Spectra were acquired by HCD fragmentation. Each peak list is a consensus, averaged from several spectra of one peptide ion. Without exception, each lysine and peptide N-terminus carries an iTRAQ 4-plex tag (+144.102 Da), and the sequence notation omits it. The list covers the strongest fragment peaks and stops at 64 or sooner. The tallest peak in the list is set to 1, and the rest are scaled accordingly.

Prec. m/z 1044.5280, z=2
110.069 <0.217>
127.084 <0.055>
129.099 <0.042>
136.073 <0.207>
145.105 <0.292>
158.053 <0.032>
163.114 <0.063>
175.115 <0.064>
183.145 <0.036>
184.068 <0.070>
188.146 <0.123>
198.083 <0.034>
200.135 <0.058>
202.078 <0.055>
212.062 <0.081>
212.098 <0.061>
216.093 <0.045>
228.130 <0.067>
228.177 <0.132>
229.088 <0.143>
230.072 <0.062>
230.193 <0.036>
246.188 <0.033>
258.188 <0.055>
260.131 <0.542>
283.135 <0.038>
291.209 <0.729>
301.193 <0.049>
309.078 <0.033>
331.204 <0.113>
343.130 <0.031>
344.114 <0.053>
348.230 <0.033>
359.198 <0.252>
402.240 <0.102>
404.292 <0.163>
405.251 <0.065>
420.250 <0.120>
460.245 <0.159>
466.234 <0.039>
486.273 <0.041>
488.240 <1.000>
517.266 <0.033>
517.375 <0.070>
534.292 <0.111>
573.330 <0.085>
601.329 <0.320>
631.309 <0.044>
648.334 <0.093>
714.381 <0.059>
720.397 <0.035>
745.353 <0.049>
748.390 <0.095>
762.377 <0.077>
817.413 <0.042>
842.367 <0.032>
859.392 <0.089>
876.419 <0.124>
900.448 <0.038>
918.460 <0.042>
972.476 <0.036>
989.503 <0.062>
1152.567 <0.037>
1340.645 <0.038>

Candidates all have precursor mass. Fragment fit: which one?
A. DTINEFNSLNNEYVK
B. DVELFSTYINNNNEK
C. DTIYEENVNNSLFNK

Option B, DVELFSTYINNNNEK.

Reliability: firm, 99%
Fragment matches:
mz,ion
136.073,immonium Y
145.105,intact tag
200.135,int(IN-CO)
228.130,int(IN)
229.088,int(NN)
260.131,b1
291.209,y1
331.204,a2
343.130,int(NNN)
359.198,b2
402.240,y2-H2O
420.250,y2
460.245,a3
488.240,b3
517.266,y3-NH3
534.292,y3
573.330,a4
601.329,b4
631.309,y4-NH3
648.334,y4
720.397,a5
745.353,y5-NH3
748.390,b5
762.377,y5
817.413,b6-H2O
859.392,y6-NH3
876.419,y6
918.460,b7-H2O
972.476,y7-NH3
989.503,y7
1152.567,y8
1340.645,y10